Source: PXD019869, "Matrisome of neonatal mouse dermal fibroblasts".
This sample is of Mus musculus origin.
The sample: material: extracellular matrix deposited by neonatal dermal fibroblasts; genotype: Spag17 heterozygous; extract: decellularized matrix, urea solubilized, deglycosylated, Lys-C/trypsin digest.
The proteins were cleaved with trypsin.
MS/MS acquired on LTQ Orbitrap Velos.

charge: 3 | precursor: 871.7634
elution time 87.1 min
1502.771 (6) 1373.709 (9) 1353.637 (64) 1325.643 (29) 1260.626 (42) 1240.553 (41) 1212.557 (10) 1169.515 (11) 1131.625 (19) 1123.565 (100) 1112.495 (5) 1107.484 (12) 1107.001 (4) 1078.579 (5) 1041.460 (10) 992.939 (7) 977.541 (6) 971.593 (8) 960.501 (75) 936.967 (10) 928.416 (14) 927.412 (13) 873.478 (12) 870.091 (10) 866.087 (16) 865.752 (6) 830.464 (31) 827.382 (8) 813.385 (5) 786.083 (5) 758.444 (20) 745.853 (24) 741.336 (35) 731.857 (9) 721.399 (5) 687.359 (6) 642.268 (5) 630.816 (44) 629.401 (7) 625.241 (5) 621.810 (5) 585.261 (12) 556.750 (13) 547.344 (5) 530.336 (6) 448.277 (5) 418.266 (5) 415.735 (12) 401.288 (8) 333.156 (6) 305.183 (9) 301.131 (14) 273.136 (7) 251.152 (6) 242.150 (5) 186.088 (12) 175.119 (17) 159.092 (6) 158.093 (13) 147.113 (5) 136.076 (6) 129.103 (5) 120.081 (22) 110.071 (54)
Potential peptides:
  C(pyrocam)DRNLVWNAGALHYSDEVEIIR | leaning, 70%
Peak identities: {"175.12": "y1", "401.29": "y3", "530.34": "y4", "629.40": "y5", "758.44": "y6", "873.48": "y7", "960.50": "y8", "1123.57": "y9", "1260.63": "y10", "630.82": "y10(2+)", "1373.71": "y11", "687.36": "y11(2+)", "936.97": "y16(2+)", "642.27": "b5", "741.34": "b6", "927.41": "b7", "1041.46": "b8", "1112.50": "b9", "556.75": "b9(2+)", "1169.52": "b10", "585.26": "b10(2+)", "1240.55": "b11", "1353.64": "b12", "745.85": "b13(2+)", "827.38": "b14(2+)", "928.42": "b16(2+)", "992.94": "b17(2+)", "1107.00": "b19(2+)", "158.09": "y1-NH3", "621.81": "y10-H2O(2+)", "625.24": "b5-NH3", "1212.56": "a11", "1325.64": "a12", "865.75": "p-H2O(3+)", "866.09": "p-NH3(3+)", "186.09": "int NA", "242.15": "int GAL", "251.15": "int LH", "273.14": "int WN-CO", "301.13": "int WN", "110.07": "immonium H", "136.08": "immonium Y", "159.09": "immonium W"}